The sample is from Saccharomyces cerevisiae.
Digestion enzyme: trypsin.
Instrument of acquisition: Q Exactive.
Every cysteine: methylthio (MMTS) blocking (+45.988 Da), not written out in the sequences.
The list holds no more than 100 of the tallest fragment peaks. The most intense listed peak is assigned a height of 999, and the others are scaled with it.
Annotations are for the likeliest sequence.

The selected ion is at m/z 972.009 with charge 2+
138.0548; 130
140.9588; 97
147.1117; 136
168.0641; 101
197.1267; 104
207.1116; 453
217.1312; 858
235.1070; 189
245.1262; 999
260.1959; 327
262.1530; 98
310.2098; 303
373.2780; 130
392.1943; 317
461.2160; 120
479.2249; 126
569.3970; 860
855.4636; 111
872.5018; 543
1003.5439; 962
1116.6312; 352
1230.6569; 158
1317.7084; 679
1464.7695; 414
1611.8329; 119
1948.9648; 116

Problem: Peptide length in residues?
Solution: The peptide has 17 residues.

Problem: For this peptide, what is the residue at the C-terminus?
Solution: K = lysine.

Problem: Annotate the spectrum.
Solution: 147.1117 is y1 +K, 260.1959 is y2 +L, 373.2780 is y3 +L, 569.3970 is y5 +PV, 872.5018 is y8 +SSE, 1003.5439 is y9 +M, 1116.6312 is y10 +L, 1230.6569 is y11 +N, 1317.7084 is y12 +S, 1464.7695 is y13 +F, 1611.8329 is y14 +F, 235.1070 is b2 +SF, 479.2249 is b4 +PF, 855.4636 is y8-NH3, 461.2160 is b4-H2O, 207.1116 is a2, 197.1267 is internal-PV, 217.1312 is internal-FP-CO, 245.1262 is internal-FP, 310.2098 is internal-PVL, 392.1943 is internal-FPF

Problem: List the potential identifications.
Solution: SFPFFSNLMSSEPVLLK [highly likely, 90%]

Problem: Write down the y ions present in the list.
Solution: y1, y2, y3, y5, y8, y9, y10, y11, y12, y13 and y14.

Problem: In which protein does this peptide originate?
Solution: Nucleoporin NUP170 (NUP170, P38181), residues 492 to 508.

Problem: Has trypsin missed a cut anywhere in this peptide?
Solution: No site was missed.

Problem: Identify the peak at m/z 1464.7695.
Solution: The ion y13 accounts for m/z 1464.7695: the last 13 residues (FSNLMSSEPVLLK), charge 1+.